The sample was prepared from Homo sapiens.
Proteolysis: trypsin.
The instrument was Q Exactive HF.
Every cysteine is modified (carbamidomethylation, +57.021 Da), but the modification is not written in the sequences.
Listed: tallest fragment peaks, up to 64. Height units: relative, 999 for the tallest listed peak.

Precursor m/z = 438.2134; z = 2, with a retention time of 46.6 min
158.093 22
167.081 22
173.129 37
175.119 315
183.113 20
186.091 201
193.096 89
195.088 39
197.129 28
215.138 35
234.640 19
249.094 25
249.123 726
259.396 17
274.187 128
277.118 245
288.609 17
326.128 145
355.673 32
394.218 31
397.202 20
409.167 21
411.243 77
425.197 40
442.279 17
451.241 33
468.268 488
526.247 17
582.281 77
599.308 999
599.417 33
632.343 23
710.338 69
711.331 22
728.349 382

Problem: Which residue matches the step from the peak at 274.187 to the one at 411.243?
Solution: They sit 137.056 apart, and that matches histidine (H) (residue mass 137.059).

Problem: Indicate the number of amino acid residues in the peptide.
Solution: The peptide has 7 residues.

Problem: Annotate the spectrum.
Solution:
- 175.119: y1 +R
- 274.187: y2 +V
- 411.243: y3 +H
- 468.268: y4 +G
- 234.640: y4^2
- 599.308: y5 +M
- 728.349: y6 +E
- 277.118: b2 +FE
- 158.093: y1-17
- 394.218: y3-17
- 451.241: y4-17
- 582.281: y5-17
- 710.338: y6-18
- 711.331: y6-17
- 355.673: y6-18^2
- 249.123: a2
- 195.088: internal-GH
- 326.128: internal-MGH
- 425.197: internal-MGHV

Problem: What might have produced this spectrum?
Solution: FEMGHVR, probability 0.99

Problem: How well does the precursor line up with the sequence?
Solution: The m/z calculates to 438.2133, so the error is +0.3 ppm.

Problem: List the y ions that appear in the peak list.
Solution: y1, y2, y3, y4, y5 and y6.